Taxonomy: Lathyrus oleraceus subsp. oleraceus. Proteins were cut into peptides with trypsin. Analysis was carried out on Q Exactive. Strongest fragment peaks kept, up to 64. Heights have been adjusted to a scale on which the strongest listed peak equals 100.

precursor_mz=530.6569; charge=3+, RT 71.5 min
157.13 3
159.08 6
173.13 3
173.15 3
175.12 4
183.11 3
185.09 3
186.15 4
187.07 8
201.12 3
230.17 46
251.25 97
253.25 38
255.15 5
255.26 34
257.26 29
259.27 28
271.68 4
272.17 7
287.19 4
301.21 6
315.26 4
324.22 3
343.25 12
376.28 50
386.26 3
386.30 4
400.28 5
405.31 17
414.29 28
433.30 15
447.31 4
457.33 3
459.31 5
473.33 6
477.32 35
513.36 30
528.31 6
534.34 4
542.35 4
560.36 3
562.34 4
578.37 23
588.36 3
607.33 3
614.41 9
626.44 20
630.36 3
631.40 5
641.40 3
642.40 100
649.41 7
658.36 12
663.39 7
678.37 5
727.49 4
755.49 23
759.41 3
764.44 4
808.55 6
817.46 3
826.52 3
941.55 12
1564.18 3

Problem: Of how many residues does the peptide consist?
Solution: 11 residues in total.

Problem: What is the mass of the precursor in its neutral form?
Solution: 1588.949 Da [(m/z − 1.00728) × 3].

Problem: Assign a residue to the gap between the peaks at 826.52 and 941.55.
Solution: The observed gap, 115.03, agrees with the residue mass of aspartate (D), 115.03.

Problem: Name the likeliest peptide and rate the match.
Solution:
1. [TMT6plex]-LADILADATTK[TMT6plex]	confident

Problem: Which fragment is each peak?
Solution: 642.40 = b4, 376.28 = y1, 230.17 = whole tag, 477.32 = y2, 414.29 = b2, 578.37 = y3, 755.49 = b5, 343.25 = b1, 941.55 = b7, 614.41 = a4, 649.41 = y4, 631.40 = y4-H2O, 459.31 = y2-H2O, 727.49 = a5, 315.26 = a1, 764.44 = y5, 386.30 = a2, 826.52 = b6, 817.46 = y6-H2O, 560.36 = y3-H2O

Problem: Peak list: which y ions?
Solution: y1, y2, y3, y4 and y5.

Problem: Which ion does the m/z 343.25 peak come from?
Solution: Peak m/z 343.25 -> b1: the first residue (L), charge 1+.

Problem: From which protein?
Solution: SMP domain-containing protein (KIW84_063984, A0A9D5A5J4, Pisum sativum), residues 206 to 216.